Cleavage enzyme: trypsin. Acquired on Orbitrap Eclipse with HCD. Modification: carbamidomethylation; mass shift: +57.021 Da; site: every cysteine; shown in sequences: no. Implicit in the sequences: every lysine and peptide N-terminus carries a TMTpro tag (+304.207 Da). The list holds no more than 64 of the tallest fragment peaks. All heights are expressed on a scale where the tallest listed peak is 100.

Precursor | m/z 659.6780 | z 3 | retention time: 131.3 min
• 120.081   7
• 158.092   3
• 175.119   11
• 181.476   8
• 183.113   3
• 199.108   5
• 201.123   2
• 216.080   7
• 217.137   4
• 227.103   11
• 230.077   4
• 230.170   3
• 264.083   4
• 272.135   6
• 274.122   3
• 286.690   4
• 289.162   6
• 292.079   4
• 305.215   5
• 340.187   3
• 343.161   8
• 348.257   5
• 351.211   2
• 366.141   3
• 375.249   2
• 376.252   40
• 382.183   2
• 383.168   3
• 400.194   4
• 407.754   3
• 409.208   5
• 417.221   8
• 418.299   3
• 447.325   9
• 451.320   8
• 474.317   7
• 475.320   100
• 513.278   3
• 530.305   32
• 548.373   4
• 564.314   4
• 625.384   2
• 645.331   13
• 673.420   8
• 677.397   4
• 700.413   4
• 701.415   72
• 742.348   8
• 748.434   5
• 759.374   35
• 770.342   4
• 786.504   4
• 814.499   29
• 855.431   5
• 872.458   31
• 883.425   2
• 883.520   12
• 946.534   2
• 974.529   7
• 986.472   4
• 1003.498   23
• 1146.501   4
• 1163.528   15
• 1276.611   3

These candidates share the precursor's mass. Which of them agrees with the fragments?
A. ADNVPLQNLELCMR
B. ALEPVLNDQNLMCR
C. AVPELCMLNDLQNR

The peptide is AVPELCMLNDLQNR (C). How many b and y ions does each candidate match? 2 for A, 4 for B and 15 for C.

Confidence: 0.99
Peak identities:
b2 475.32
b4 701.42
b1 376.25
y6 759.37
y4 530.31
y7 872.46
b5 814.50
y8 1003.50
y9 1163.53
y5 645.33
internal-PE 227.10
y1 175.12
a2 447.33
y6-NH3 742.35
a4 673.42
y3 417.22
internal-LND 343.16
b6 974.53
y2-NH3 272.14
y2 289.16
y7-NH3 855.43
tag ion 305.22
internal-PE-CO 199.11
a1 348.26
a5 786.50
internal-CM 292.08
y3-NH3 400.19
y8-NH3 986.47
internal-ND 230.08
y9-NH3 1146.50
internal-CM-CO 264.08
internal-PEL 340.19
y10 1276.61
internal-LC 274.12
y4-NH3 513.28
y1-NH3 158.09
a6 946.53